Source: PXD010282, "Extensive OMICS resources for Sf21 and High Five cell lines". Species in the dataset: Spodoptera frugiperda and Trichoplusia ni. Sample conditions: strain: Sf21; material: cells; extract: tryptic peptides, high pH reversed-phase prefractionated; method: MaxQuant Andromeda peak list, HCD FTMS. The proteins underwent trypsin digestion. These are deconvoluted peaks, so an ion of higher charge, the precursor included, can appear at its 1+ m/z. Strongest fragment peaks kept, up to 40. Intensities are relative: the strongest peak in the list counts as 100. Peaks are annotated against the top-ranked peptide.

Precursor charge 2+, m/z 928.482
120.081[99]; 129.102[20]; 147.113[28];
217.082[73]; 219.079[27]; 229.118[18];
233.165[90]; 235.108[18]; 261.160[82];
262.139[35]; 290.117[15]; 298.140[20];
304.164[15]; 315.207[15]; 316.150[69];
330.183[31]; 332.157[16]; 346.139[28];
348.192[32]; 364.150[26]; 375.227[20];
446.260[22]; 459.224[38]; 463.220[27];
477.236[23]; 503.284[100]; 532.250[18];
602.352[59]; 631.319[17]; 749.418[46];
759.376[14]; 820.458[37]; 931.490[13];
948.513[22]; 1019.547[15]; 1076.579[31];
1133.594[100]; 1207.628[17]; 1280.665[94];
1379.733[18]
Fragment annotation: 147.113 [y1 +K], 262.139 [y2 +D], 375.227 [y3 +L], 446.260 [y4 +A], 503.284 [y5 +G], 602.352 [y6 +V], 749.418 [y7 +F], 820.458 [y8 +A], 948.513 [y9 +Q], 1019.547 [y10 +A], 1076.579 [y11 +G], 1133.594 [y12 +G], 1280.665 [y13 +F], 1379.733 [y14 +V], 261.160 [b2 +LF], 348.192 [b3 +S], 477.236 [b4 +E], 129.102 [y1-H2O], 931.490 [y9-NH3], 330.183 [b3-H2O], 459.224 [b4-H2O], 233.165 [a2], 217.082 [int. SE], 229.118 [int. EV], 235.108 [int. FS], 298.140 [int. SEV-H2O], 304.164 [int. VFG], 316.150 [int. SEV], 346.139 [int. FSE-H2O], 364.150 [int. FSE], 463.220 [int. FSEV], 120.081 [imm F]
Sequence: LFSEVFGGAQAFVGALDK
Confidence: 0.99
Modifications: none; Explained intensity: 91%; Cleavages seen: 16 of 17; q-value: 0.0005; Measured neutral mass: 1854.949 Da